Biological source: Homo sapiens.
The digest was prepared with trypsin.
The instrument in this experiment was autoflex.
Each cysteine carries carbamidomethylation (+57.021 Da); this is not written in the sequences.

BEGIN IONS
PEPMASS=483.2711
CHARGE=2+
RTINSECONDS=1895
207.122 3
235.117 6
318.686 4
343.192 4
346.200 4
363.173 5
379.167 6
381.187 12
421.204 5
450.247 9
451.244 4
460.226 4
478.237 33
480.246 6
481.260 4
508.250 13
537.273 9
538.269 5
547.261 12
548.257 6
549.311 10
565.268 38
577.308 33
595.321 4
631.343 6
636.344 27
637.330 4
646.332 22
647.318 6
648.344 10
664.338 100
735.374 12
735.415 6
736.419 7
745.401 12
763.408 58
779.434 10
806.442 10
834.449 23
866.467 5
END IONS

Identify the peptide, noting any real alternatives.
VSPHSGVVAL
How sure: 0.99
Close rivals: none in contention

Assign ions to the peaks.
207.122: PH-CO internal, 235.117: PH internal, 381.187: HSGV internal, 478.237: PHSGV internal, 508.250: b(5), 537.273: a(6), 547.261: b(6)-H2O, 565.268: b(6), 577.308: PHSGVV internal, 636.344: a(7), 646.332: b(7)-H2O, 664.338: b(7), 735.415: a(8), 745.401: b(8)-H2O, 763.408: b(8), 779.434: y(8), 834.449: b(9), 866.467: y(9)

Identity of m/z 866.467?
Peak at m/z 866.467, assigned y(9): the last 9 residues (SPHSGVVAL), charge 1+.